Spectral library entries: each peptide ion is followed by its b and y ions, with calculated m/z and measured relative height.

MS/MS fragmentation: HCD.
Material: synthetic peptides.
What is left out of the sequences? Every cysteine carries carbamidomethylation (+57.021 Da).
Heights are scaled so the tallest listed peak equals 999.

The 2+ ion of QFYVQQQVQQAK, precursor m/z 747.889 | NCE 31
957.511 | 999 "y8"
829.453 | 739 "y7"
276.134 | 719 "b2"
439.198 | 719 "b3"
1219.643 | 689 "y10"
1056.580 | 639 "y9"
474.267 | 509 "y4"
701.394 | 470 "y6"
573.336 | 460 "y5"
147.113 | 410 "y1"
218.150 | 280 "y2"
346.208 | 260 "y3"
666.325 | 120 "b5"
538.266 | 90 "b4"
1366.711 | 80 "y11"
479.259 | 70 "y8^2"
794.383 | 70 "b6"

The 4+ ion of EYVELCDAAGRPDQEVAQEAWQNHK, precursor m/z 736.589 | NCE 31
293.113 | 999 "b2"
712.353 | 728 "y5"
783.390 | 687 "y6"
1111.528 | 666 "y9"
912.432 | 624 "y7"
1075.504 | 603 "y19^2"
770.682 | 520 "y20^3"
982.472 | 520 "y17^2"
946.954 | 416 "y16^2"
1155.519 | 395 "y20^2"
1017.991 | 375 "y18^2"
1040.491 | 354 "y8"
808.377 | 333 "y21^3"
398.215 | 312 "y3"
526.273 | 312 "y4"
556.268 | 312 "y9^2"
147.113 | 270 "y1"
392.182 | 270 "b3"
284.172 | 250 "y2"
851.391 | 208 "y22^3"
655.317 | 166 "y17^3"
717.339 | 166 "y19^3"
520.749 | 146 "y8^2"
678.996 | 125 "y18^3"
456.720 | 104 "y7^2"
840.392 | 104 "y14^2"
1210.596 | 104 "y10"
1212.062 | 104 "y21^2"
884.414 | 83 "y23^3"
356.680 | 62 "y5^2"
605.802 | 62 "y10^2"
631.638 | 62 "y16^3"
634.308 | 62 "b5"
734.352 | 62 "y12^2"
1467.698 | 62 "y12"
918.443 | 42 "y15^2"

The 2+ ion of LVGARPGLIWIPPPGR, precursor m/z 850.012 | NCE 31
523.299 | 999 "y5"
1176.725 | 949 "b11"
1202.704 | 659 "y11"
497.319 | 330 "b5"
175.119 | 240 "y1"
1063.641 | 210 "b10"
1524.905 | 150 "b15"
822.462 | 130 "y7"
426.246 | 100 "y4"
532.324 | 80 "b10^2"
935.546 | 80 "y8"
329.193 | 70 "y3"
877.562 | 70 "b9"
270.181 | 60 "b3"
1273.778 | 50 "b12"

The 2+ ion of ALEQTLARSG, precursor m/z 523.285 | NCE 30
861.442 | 999 "y8"
604.341 | 919 "y6"
185.128 | 869 "b2"
732.400 | 759 "y7"
390.210 | 689 "y4"
503.294 | 500 "y5"
319.172 | 280 "y3"
314.171 | 150 "b3"
431.225 | 80 "y8^2"
163.071 | 70 "y2"
543.277 | 70 "b5"
366.704 | 60 "y7^2"
442.230 | 60 "b4"
883.500 | 50 "b8"
302.674 | 30 "y6^2"
487.767 | 30 "y9^2"
727.398 | 30 "b7"

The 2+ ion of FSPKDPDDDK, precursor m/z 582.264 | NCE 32
465.214 | 999 "y8^2"
589.246 | 679 "y5"
262.140 | 390 "y2"
929.421 | 330 "y8"
704.273 | 270 "y6"
508.730 | 240 "y9^2"
575.282 | 150 "b5"
235.108 | 140 "b2"
377.167 | 140 "y3"
147.113 | 130 "y1"
832.368 | 120 "y7"
416.688 | 80 "y7^2"
902.389 | 50 "b8"
1016.453 | 30 "y9"
1017.416 | 30 "b9"
492.194 | 20 "y4"
787.362 | 20 "b7"

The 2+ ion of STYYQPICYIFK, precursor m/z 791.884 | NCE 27
940.496 | 999 "y7"
352.150 | 170 "b3"
1231.618 | 170 "y9"
1068.555 | 140 "y8"
515.214 | 90 "b4"
730.359 | 70 "y5"
294.181 | 50 "y2"
189.087 | 40 "b2"
643.272 | 40 "b5"
1394.681 | 40 "y10"
407.265 | 30 "y3"
570.329 | 30 "y4"
147.113 | 20 "y1"
470.752 | 20 "y7^2"
843.443 | 20 "y6"

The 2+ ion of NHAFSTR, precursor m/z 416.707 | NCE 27
581.304 | 999 "y5"
252.109 | 529 "b2"
359.685 | 430 "y6^2"
510.267 | 420 "y4"
323.146 | 130 "b3"
363.199 | 90 "y3"
175.119 | 70 "y1"
276.167 | 20 "y2"

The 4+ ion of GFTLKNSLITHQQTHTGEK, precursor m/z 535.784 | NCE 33
640.323 | 999 "y11^2"
533.257 | 860 "y9^2"
646.013 | 860 "y17^3"
583.781 | 696 "y10^2"
147.113 | 582 "y1"
861.450 | 557 "y15^2"
748.399 | 531 "b7"
574.636 | 519 "y15^3"
797.403 | 506 "y14^2"
434.225 | 430 "y4"
928.448 | 266 "y8"
205.097 | 253 "b2"
333.177 | 228 "y3"
740.381 | 228 "y13^2"
306.145 | 215 "b3"
603.320 | 215 "b16^3"
665.341 | 215 "b18^3"
696.865 | 202 "y12^2"
612.331 | 190 "y16^3"
571.283 | 177 "y5"
389.523 | 164 "y10^3"
800.390 | 139 "y7"
427.218 | 101 "y11^3"
672.331 | 101 "y6"

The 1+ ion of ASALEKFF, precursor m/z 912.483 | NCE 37
230.114 | 999 "b3"
343.198 | 428 "b4"
441.250 | 321 "y3"
313.155 | 285 "y2"
159.076 | 250 "b2"
747.404 | 214 "b7"
472.240 | 107 "b5"
166.086 | 71 "y1"

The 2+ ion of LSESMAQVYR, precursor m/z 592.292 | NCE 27
854.419 | 999 "y7"
636.346 | 869 "y5"
983.461 | 729 "y8"
1070.494 | 629 "y9"
767.387 | 450 "y6"
201.123 | 400 "b2"
565.309 | 390 "y4"
338.182 | 270 "y2"
437.251 | 260 "y3"
175.119 | 130 "y1"
417.198 | 80 "b4"
330.166 | 70 "b3"
492.234 | 50 "y8^2"
535.750 | 50 "y9^2"
384.197 | 20 "y6^2"
427.713 | 20 "y7^2"
548.238 | 20 "b5"
747.334 | 20 "b7"
846.403 | 20 "b8"

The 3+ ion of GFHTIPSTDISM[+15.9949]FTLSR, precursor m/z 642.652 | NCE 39
623.351 | 999 "y5"
443.204 | 786 "b4"
476.283 | 595 "y4"
556.288 | 478 "b5"
342.156 | 414 "b3"
175.119 | 393 "y1"
375.235 | 308 "y3"
857.419 | 266 "y7"
262.151 | 255 "y2"
956.447 | 170 "b9"
770.387 | 149 "y6"
478.727 | 42 "b9^2"
327.174 | 32 "b6^2"
653.341 | 32 "b6"
740.373 | 32 "b7"
970.503 | 32 "y8"
370.690 | 21 "b7^2"
841.420 | 21 "b8"
385.697 | 11 "y6^2"
1085.530 | 11 "y9"